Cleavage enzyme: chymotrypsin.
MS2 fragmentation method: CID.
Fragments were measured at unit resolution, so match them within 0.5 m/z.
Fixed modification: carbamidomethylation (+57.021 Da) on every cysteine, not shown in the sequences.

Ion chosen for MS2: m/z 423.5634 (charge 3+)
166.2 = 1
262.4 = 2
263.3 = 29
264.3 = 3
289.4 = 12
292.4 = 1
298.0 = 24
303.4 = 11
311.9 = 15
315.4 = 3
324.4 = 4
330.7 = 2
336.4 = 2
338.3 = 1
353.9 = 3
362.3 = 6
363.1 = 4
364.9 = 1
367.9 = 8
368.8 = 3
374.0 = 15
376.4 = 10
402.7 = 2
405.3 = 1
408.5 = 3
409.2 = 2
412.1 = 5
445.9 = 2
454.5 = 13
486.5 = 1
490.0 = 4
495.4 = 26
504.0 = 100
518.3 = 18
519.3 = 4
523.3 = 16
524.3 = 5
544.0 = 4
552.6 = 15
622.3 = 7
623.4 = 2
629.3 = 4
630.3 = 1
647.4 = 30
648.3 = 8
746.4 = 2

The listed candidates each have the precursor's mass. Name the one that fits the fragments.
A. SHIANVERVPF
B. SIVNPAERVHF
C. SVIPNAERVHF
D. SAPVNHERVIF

A, peptide SHIANVERVPF.

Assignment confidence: very strong
Fragment annotation: y2 +PF 263.3 | y3 +V 362.3 | y4 +R 518.3 | y5 +E 647.4 | y5++ 324.4 | y6 +V 746.4 | y6++ 374.0 | b5 523.3 | b5++ 262.4 | b6 +V 622.3 | b6++ 311.9 | b7++ +E 376.4 | b8++ +R 454.5 | b9++ +V 504.0 | b10++ +P 552.6 | y5-H2O 629.3 | b8+++ or b6-NH3++ 303.4 | y4 isotope 519.3 | b5 isotope 524.3 | b6 isotope 623.4 | y5-H2O isotope 630.3 | y5 isotope 648.3